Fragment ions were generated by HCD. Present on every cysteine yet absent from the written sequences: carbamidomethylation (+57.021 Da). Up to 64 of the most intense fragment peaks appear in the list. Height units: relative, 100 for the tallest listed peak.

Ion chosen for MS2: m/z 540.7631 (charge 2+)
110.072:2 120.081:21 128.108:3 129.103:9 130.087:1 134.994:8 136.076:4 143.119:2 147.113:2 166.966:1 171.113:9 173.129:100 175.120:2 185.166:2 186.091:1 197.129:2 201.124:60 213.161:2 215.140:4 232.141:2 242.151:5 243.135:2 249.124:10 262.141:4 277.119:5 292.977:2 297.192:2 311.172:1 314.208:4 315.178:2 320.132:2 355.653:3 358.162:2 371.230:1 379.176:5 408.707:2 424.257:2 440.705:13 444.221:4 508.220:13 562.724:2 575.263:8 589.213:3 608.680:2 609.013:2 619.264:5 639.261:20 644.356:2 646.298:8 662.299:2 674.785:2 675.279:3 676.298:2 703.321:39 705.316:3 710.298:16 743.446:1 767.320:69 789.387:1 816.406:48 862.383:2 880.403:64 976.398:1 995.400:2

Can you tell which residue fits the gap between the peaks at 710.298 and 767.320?
Taking the difference yields 57.022, in agreement with glycine (G), residue mass 57.021.

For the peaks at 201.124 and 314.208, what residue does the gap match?
Observed 113.084, residue mass 113.084, matched to leucine or isoleucine (L/I).

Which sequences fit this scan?
TVLGAMEM(+15.99)GR
Estimated confidence: 99%

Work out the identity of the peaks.
143.12 internal LG-CO, 171.11 internal LG, 173.13 a2+, 175.12 y1+, 185.17 internal VL-CO, 201.12 b2+, 213.16 internal VL, 232.14 y2+, 242.15 internal LGA, 314.21 b3+, 315.18 y3-CH4SO+, 320.13 y5++, 355.65 y6++, 371.23 b4+, 379.18 y3+, 408.71 y8-CH4SO++, 424.26 b5-H2O+, 440.71 y8++, 444.22 y4-CH4SO+, 508.22 y4+, 575.26 y5-CH4SO+, 639.26 y5+, 646.30 y6-CH4SO+, 703.32 y7-CH4SO+, 710.30 y6+, 767.32 y7+, 816.41 y8-CH4SO+, 880.40 y8+

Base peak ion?
It is a2+ at m/z 173.129: the first 2 residues (TV), charge 1+, minus CO.